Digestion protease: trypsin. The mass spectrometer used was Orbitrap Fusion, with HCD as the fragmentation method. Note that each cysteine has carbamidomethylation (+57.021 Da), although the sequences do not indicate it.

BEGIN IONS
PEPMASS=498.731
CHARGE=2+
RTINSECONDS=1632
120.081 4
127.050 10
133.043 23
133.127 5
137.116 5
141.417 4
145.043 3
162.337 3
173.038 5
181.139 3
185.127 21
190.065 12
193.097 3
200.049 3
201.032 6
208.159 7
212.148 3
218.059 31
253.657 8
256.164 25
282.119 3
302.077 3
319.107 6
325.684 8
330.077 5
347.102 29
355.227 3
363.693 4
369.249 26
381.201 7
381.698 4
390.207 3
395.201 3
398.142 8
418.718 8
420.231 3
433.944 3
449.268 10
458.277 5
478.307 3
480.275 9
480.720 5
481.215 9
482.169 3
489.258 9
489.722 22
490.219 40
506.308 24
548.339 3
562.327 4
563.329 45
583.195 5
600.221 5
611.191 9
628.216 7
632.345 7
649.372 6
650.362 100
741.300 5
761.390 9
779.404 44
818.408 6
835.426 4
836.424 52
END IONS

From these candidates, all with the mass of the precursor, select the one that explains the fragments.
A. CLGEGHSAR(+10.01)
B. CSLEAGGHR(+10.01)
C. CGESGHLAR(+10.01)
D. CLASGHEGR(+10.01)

Choose C, CGESGHLAR(+10.01). Matched b and y ions by option: 5 for A, 3 for B, 16 for C and 3 for D.

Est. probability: 0.99
Peaks accounted for:
133.043	a1
185.127	y1
190.065	a2
200.049	b2-18
218.059	b2
253.657	y4^2+
256.164	y2
282.119	int SGH
319.107	a3
325.684	y6^2+
347.102	b3
369.249	y3
381.201	y7-18^2+
390.207	y7^2+
395.201	int SGHL
418.718	y8^2+
489.722	prec-18^2+
490.219	prec-17^2+
506.308	y4
563.329	y5
600.221	a6
628.216	b6
632.345	y6-18
650.362	y6
741.300	b7
761.390	y7-18
779.404	y7
818.408	y8-18
836.424	y8